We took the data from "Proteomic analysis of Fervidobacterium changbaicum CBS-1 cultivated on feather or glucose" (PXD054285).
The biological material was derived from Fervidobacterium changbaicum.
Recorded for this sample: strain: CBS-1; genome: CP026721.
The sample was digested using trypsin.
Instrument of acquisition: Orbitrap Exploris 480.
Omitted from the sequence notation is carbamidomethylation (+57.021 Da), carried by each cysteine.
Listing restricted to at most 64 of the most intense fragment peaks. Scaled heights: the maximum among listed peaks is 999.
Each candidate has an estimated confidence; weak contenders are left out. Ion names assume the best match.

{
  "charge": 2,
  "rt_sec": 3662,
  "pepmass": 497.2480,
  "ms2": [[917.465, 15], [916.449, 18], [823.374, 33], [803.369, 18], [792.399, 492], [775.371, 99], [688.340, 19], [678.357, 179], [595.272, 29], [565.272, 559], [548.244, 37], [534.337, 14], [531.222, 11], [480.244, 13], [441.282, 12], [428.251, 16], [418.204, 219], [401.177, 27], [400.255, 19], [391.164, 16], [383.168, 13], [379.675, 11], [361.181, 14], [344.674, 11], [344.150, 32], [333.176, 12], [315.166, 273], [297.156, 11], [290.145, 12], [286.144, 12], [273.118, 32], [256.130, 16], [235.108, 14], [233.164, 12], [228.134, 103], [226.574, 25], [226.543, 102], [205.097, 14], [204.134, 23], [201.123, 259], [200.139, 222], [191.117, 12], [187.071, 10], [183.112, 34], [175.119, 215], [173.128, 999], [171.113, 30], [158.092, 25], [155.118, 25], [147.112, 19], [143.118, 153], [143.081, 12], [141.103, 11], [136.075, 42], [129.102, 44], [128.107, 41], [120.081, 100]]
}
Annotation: 147.11 (y1); 204.13 (y2); 333.18 (y3); 480.24 (y4); 595.27 (y5); 823.37 (y7); 171.11 (b2); 129.10 (y1-H2O); 315.17 (y3-H2O); 143.12 (a2); 120.08 (imm(F))
Match: GIDIDFEGK (0.90)
Elemental formula: C44H68N10O16; Explained intensity: 15%; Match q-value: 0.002; Species: Fervidobacterium changbaicum; Observed mass: 992.481 Da; Cleavage: one end was not made by the enzyme